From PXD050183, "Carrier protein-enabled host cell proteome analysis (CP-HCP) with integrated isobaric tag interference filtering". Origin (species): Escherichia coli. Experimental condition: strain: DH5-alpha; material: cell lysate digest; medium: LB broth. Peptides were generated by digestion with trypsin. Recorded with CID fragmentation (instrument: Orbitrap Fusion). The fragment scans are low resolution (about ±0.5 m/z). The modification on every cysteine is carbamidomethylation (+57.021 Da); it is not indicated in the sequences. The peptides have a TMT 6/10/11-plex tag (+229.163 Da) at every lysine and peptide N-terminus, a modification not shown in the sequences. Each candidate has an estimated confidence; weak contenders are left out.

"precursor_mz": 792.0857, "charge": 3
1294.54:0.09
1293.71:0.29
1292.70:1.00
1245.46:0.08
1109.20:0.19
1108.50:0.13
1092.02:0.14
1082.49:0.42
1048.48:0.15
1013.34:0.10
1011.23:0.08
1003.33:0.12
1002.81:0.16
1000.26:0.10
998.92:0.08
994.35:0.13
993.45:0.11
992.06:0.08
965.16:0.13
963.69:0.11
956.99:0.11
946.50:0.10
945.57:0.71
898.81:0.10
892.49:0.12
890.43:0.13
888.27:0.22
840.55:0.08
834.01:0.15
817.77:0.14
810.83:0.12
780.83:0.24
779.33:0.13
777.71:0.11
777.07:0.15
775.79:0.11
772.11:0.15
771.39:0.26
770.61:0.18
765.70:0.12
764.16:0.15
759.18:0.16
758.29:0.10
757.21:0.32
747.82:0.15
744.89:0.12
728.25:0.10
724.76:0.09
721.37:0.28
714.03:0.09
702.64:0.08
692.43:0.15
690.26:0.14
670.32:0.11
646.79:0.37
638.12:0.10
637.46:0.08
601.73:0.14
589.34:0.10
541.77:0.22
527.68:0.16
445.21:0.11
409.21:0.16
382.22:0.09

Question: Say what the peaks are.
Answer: 445.21 (b2), 541.77 (b8++), 589.34 (y5), 646.79 (y12++), 670.32 (b4), 690.26 (y6), 692.43 (b11++), 779.33 (y15++), 888.27 (b6), 890.43 (y8), 945.57 (b7), 946.50 (b7 13C), 993.45 (b17++), 1048.48 (y10), 1082.49 (b8), 1292.70 (y12), 1293.71 (y12 13C)

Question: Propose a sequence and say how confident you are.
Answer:
* TNPQFAGHPFGTTVTAETLR | confident

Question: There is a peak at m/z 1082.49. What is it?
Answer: The peak at m/z 1082.49 belongs to b8, i.e. the first 8 residues (TNPQFAGH), charge 1+.

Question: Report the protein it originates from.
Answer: Sulfur acceptor protein CsdE (csdE, P0AGF3), residues 2 to 21.